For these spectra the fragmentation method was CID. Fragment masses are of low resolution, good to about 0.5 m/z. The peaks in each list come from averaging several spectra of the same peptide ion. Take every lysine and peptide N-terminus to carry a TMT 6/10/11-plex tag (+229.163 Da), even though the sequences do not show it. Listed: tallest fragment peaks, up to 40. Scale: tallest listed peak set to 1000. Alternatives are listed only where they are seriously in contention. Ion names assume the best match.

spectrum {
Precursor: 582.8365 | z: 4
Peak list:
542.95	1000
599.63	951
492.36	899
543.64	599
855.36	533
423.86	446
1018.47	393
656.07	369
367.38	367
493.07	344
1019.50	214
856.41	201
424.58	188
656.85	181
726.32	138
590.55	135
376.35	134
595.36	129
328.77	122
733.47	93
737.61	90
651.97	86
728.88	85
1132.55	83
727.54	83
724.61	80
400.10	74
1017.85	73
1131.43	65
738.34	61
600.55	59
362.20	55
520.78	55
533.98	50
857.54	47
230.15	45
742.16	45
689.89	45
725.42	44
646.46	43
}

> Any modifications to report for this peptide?
The answer is no.

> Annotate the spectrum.
y1 +K 376.35, y2 +K 733.47, y2++ 367.38, y3++ +L 423.86, y5++ +TH 542.95, y6++ +L 599.63, y6+++ 400.10, y7++ +I 656.07, y8++ +Y 737.61, b3 +DYS 595.36, b4 +M 726.32, b5 +E 855.36, b6 +Y 1018.47, b7 +I 1131.43, b10++ +LTH 742.16, b12+++ +LK 651.97, y6-H2O++ 590.55, y4++ or y8+++ 492.36, b5 13C 856.41, b6 13C 1019.50

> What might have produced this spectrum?
DYSMEYILTHLKK - near certain

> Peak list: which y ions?
y1, y2, y3, y5, y6, y7 and y8.